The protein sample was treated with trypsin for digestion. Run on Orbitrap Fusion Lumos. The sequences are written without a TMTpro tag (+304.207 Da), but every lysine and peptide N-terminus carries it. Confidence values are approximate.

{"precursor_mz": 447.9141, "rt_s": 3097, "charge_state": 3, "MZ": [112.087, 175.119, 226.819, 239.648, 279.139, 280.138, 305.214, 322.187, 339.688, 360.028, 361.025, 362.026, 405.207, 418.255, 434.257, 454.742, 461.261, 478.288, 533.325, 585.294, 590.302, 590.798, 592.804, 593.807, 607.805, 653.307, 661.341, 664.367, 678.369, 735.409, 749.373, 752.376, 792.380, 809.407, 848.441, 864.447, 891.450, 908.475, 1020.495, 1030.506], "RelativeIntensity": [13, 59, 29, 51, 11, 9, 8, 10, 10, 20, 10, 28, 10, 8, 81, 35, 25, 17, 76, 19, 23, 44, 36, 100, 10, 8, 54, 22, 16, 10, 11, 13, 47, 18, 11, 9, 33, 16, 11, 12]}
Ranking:
- EVMAEFRR, probability 0.99
Modified residues: only the fixed ones | Calculated mass: 1340.7195 Da | Precursor mass error: +0.7 ppm | Explained intensity: 61% | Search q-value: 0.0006 | Observed mass: 1340.720 Da
Peaks accounted for:
175.12 → y1
478.29 → y3
239.65 → y3^2+
678.37 → y5
339.69 → y5^2+
809.41 → y6
405.21 → y6^2+
908.48 → y7
454.74 → y7^2+
434.26 → b1
533.33 → b2
664.37 → b3
735.41 → b4
864.45 → b5
461.26 → y3-NH3
590.30 → y4-NH3
661.34 → y5-NH3
792.38 → y6-NH3
891.45 → y7-NH3
112.09 → imm(R-NH3)
305.21 → cleaved tag